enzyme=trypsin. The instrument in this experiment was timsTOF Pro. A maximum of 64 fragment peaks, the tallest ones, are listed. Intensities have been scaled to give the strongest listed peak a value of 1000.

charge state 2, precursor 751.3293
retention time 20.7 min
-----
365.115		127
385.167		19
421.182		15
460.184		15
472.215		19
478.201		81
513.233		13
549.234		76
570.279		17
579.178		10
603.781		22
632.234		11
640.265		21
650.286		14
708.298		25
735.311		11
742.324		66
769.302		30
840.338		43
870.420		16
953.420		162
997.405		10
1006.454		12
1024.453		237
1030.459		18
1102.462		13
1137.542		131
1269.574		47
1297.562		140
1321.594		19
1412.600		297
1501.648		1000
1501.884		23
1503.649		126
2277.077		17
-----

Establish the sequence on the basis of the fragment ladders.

The precursor, m/z 751.3293 with charge state 2+, has neutral mass 1500.644 Da.

y ladder as read from the C-terminus, with water plus a proton (19.018) as the base:
y? 365.115: +346.097 = a gap that fits C(+57.02) + W (order open)
y? 478.201: +113.086 = L/I
y? 549.234: +71.033 = A
y? 870.420: +321.186 = a gap, not read here
y? 1030.459: +160.039 = C(+57.02)
From the final y ion to the full peptide (MH+): 471.19 = a gap, not read here

b series (read from the N-terminus; start 1.007, a proton):
b? 472.215: +471.208 = a gap, not read here
b? 632.234: +160.019 = C(+57.02)
b? 769.302: +137.068 = H
b? 840.338: +71.036 = A
b? 953.420: +113.082 = L/I
b? 1024.453: +71.033 = A
b? 1137.542: +113.089 = L/I
b? 1297.562: +160.020 = C(+57.02)
b? 1412.600: +115.038 = D
Step from the final b ion to the whole peptide (MH+ - H2O): 71.04 = A

That gives [471.208]C[Carbamidomethyl]HALALC[Carbamidomethyl]DA; these steps do not settle the rest. Mass does not tell L from I, so L stands for either.

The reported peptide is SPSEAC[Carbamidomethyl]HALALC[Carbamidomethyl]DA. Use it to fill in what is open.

- SPSEA: calculated 471.197, observed 471.208
Its calculated mass is 1500.634 Da, and the precursor gives 1500.644.

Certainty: firm
Fragment ions: y3 (365.12); y4-H2O (460.18); b5 (472.22); y4 (478.20); y5 (549.23); b6 (632.23); y12-H2O^2+ (650.29); precursor-H2O^2+ (742.32); b7 (769.30); b8 (840.34); y8 (870.42); b9 (953.42); b10-H2O (1006.45); b10 (1024.45); y9 (1030.46); b11 (1137.54); a12 (1269.57); b12 (1297.56); b13 (1412.60); precursor (1501.65)